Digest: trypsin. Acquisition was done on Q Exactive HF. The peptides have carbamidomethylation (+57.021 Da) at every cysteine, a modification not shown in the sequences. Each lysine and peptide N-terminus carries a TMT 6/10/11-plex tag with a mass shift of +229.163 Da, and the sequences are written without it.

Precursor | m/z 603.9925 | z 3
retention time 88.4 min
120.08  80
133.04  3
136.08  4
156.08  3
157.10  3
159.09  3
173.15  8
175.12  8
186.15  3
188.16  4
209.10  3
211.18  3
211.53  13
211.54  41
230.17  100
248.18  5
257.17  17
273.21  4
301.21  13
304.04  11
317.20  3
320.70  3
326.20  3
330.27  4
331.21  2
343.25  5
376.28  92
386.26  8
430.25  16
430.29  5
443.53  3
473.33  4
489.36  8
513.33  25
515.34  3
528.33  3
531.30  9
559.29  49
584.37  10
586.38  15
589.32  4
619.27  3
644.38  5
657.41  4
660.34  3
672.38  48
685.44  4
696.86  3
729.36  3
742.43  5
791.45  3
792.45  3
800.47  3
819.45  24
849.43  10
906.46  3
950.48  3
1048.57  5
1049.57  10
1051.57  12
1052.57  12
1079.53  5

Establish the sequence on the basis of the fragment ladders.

Taking the precursor at m/z 603.9925 with its charge of 3+, we get a neutral mass of 1808.956 Da.

From the C-terminus, the y series, with water plus one proton (19.018) as its origin:
y1 376.28: +357.26 = K(+229.16)
y2 513.33: +137.05 = H
y3 584.37: +71.04 = A
From the last y ion to the whole peptide (MH+): 1225.59 = residues not identified by this step

Stepping through the b ions from the N-terminus, beginning from a proton (1.007):
b1 301.21: +300.20 = A with the terminal +229.16
b2 430.25: +129.04 = E
b3 559.29: +129.04 = E
b4 672.38: +113.09 = L/I
b5 819.45: +147.07 = F
b6 950.48: +131.03 = M
b7 1079.53: +129.05 = E

Given the precursor mass, the b ion at 1079.53 and the y ion at 584.37 break bonds that are 147.07 apart: F

Sequence matched: AEELFMEFAHK (theoretical mass 1808.954 Da). Caveat: nothing in these steps tells L from I.

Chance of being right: 0.99
Peaks accounted for:
230.17	intact tag
376.28	y1
120.08	immonium F
559.29	b3
672.38	b4
513.33	y2
819.45	b5
257.17	y2^2
430.25	b2
301.21	b1
584.37	y3
531.30	a3
1079.53	b7
644.38	a4
273.21	a1
950.48	b6
209.10	internal AH
791.45	a5